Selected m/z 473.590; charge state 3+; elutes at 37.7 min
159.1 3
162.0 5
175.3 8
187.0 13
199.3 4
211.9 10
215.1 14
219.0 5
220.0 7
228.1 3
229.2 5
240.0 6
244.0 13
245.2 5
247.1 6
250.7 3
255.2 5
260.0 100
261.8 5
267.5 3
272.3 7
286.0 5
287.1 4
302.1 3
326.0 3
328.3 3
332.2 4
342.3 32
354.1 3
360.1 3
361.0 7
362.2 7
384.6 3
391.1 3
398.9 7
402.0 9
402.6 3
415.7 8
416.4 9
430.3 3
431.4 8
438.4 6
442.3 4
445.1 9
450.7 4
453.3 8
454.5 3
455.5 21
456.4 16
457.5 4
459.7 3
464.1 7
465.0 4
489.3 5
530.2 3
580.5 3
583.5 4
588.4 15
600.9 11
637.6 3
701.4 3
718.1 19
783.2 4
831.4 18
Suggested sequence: AFLEGAELVNEVK, probability 99%
Mods: none
Molecular formula: C64H103N15O21
Matched intensity: 36%
Backbone bonds with an ion: 6 of 12
Organism: Anaerotignum neopropionicum
Precursor neutral mass: 1417.748 Da
Order taken from the database: A1-F2, E4-G5, A6-E7, N10-K13
Assigned peaks:
  260.0 b5++
  342.3 y6-H2O++
  831.4 b8+
  588.4 y5+
  600.9 y11++
  219.0 b2+
  489.3 y4+
  332.2 b3+
  701.4 y6+

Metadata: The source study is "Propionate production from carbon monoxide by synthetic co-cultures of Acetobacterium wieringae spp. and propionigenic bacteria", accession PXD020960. Species listed for the study: Acetobacterium wieringae and Anaerotignum neopropionicum DSM 3847. Recorded for this sample: strain: Acetobacterium wieringae strain JM + Anaerotignum neopropionicum DSM 3847; material: cell pellet; treatment: carbon monoxide with 20 mM acetate; medium: basal medium with 1 mM formate, 0.1 g/L yeast extract, 20 mM acetate, CO/N2/CO2 (50:30:20) headspace; time: day 15; extract: SDS lysate, in-gel trypsin digest; fraction: gel slice 3. Digestion of the proteins employed trypsin. Run on LTQ Orbitrap, fragmented with CID. Expect fragment mass errors of up to 0.5 m/z.